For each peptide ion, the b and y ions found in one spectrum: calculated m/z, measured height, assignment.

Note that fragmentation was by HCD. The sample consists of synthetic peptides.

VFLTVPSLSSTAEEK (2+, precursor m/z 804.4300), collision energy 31
147.11 | 30 [y1]
247.14 | 290 [b2]
276.16 | 20 [y2]
360.23 | 70 [b3]
461.28 | 90 [b4]
476.24 | 30 [y4]
524.76 | 50 [y10(2+)]
560.34 | 20 [b5]
577.28 | 30 [y5]
664.31 | 40 [y6]
751.35 | 80 [y7]
864.43 | 50 [y8]
951.46 | 50 [y9]
1048.52 | 999 [y10]
1147.58 | 90 [y11]
1248.63 | 90 [y12]
1361.72 | 60 [y13]

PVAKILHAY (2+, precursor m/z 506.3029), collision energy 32
182.08 | 430 [y1]
197.13 | 879 [b2]
253.12 | 260 [y2]
268.17 | 290 [b3]
372.72 | 50 [y6(2+)]
380.25 | 340 [b7(2+)]
390.18 | 759 [y3]
396.26 | 110 [b4]
408.24 | 80 [y7(2+)]
415.77 | 400 [b8(2+)]
457.78 | 140 [y8(2+)]
503.26 | 300 [y4]
509.34 | 130 [b5]
616.35 | 210 [y5]
622.43 | 90 [b6]
744.44 | 260 [y6]
759.49 | 160 [b7]
815.48 | 999 [y7]
830.52 | 10 [b8]
914.55 | 290 [y8]

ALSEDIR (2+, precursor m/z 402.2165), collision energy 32
175.12 | 130 [y1]
185.13 | 150 [b2]
288.20 | 929 [y2]
403.23 | 120 [y3]
532.27 | 90 [y4]
619.30 | 999 [y5]
732.39 | 40 [y6]

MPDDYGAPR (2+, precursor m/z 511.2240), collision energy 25
229.10 | 40 [b2]
272.17 | 30 [y2]
343.21 | 10 [y3]
344.13 | 30 [b3]
400.23 | 110 [y4]
445.70 | 999 [y8(2+)]
459.15 | 40 [b4]
563.29 | 90 [y5]
622.22 | 20 [b5]
678.32 | 70 [y6]
793.35 | 160 [y7]
890.40 | 260 [y8]

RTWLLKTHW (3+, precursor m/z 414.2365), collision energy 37
205.10 | 130 [y1]
222.62 | 50 [b3(2+)]
258.16 | 240 [b2]
342.16 | 679 [y2]
342.70 | 10 [y5(2+)]
443.20 | 260 [y3]
444.24 | 999 [b3]
450.28 | 30 [b7(2+)]
518.81 | 40 [b8(2+)]
557.32 | 559 [b4]
571.30 | 220 [y4]
670.40 | 130 [b5]
684.38 | 100 [y5]
797.47 | 20 [y6]
798.50 | 90 [b6]
899.55 | 10 [b7]

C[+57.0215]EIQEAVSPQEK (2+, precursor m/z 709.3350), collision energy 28
147.11 | 190 [y1]
290.08 | 999 [b2]
403.16 | 569 [b3]
501.27 | 629 [y4]
531.22 | 70 [b4]
564.80 | 70 [y10(2+)]
588.30 | 599 [y5]
660.27 | 400 [b5]
687.37 | 330 [y6]
758.40 | 559 [y7]
887.45 | 649 [y8]
1015.51 | 519 [y9]
1128.59 | 430 [y10]

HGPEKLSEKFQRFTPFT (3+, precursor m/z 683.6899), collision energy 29
120.07 | 771 [y1]
195.09 | 999 [b2]
267.13 | 163 [y2]
331.68 | 65 [b6(2+)]
364.19 | 717 [y3]
375.20 | 54 [b7(2+)]
421.18 | 141 [b4]
439.72 | 87 [b8(2+)]
465.23 | 98 [y4]
503.77 | 467 [b9(2+)]
522.27 | 43 [y8(2+)]
549.28 | 174 [b5]
577.30 | 206 [b10(2+)]
586.32 | 109 [y9(2+)]
641.33 | 33 [b11(2+)]
650.84 | 54 [y10(2+)]
662.36 | 98 [b6]
694.35 | 43 [y11(2+)]
719.38 | 119 [b12(2+)]
749.39 | 65 [b7]
768.40 | 98 [y6]
792.92 | 130 [b13(2+)]
814.94 | 98 [y13(2+)]
843.44 | 836 [b14(2+)]
878.44 | 174 [b8]
879.46 | 98 [y14(2+)]
896.46 | 261 [y7]
927.99 | 326 [y15(2+)]
956.50 | 478 [y16(2+)]
965.50 | 445 [b16(2+)]
1043.53 | 391 [y8]
1171.63 | 119 [y9]
1300.67 | 43 [y10]

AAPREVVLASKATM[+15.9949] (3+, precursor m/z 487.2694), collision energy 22
143.08 | 190 [b2]
166.05 | 80 [y1]
267.10 | 40 [y2]
312.65 | 60 [y6(2+)]
312.68 | 160 [b6(2+)]
338.14 | 30 [y3]
362.21 | 370 [b7(2+)]
369.20 | 420 [y7(2+)]
396.24 | 20 [b4]
418.75 | 350 [b8(2+)]
454.27 | 130 [b9(2+)]
466.23 | 70 [y4]
525.28 | 20 [b5]
553.27 | 579 [y5]
597.35 | 20 [b12(2+)]
624.30 | 999 [y6]
647.88 | 60 [b13(2+)]
659.36 | 899 [y12(2+)]
694.88 | 20 [y13(2+)]
723.41 | 749 [b7]
737.39 | 509 [y7]
836.50 | 140 [b8]